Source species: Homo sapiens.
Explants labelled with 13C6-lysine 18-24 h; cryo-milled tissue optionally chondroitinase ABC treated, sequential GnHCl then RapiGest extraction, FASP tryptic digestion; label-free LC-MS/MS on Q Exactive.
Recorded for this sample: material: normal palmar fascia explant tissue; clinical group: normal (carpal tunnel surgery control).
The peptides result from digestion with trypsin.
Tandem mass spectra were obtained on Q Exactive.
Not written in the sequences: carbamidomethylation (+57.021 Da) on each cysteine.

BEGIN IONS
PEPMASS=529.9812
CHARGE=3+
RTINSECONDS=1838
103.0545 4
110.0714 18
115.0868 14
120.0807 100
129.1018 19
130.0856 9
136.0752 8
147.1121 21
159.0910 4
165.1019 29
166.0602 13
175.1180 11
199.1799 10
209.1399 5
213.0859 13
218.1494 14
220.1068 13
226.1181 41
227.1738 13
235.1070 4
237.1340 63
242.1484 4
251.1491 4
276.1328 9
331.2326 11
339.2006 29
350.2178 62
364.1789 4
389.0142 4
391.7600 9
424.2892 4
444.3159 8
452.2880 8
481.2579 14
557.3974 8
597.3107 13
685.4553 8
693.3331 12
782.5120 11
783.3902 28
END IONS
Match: VHIMPDIPQIILAK
How sure: confident, 99%
Other candidates: none close
Modifications: none | Calculated monoisotopic mass: 1586.9218 Da | Precursor mass error: -0.0 ppm | Backbone bonds with an ion: 11 of 13 | Protein match: Nebulin (NEB, P20929) | Residues: 2004-2017 | Neutral mass: 1586.922 Da | Order not shown by the fragments: V1-H2, P5-D6
Explained peaks: [(110.07, "Imm-H"), (129.10, "y1-H2O"), (130.09, "y1-NH3"), (147.11, "y1"), (199.18, "internal-II-CO"), (209.14, "a2"), (213.09, "internal-PD"), (218.15, "y2"), (226.12, "internal-PQ"), (227.17, "internal-II"), (237.13, "b2"), (242.15, "internal-QI"), (251.15, "internal-HI"), (331.23, "y3"), (339.20, "internal-IPQ"), (350.22, "b3"), (391.76, "y7²⁺"), (444.32, "y4"), (452.29, "internal-IPQI"), (481.26, "b4"), (557.40, "y5"), (685.46, "y6"), (693.33, "b6"), (782.51, "y7")]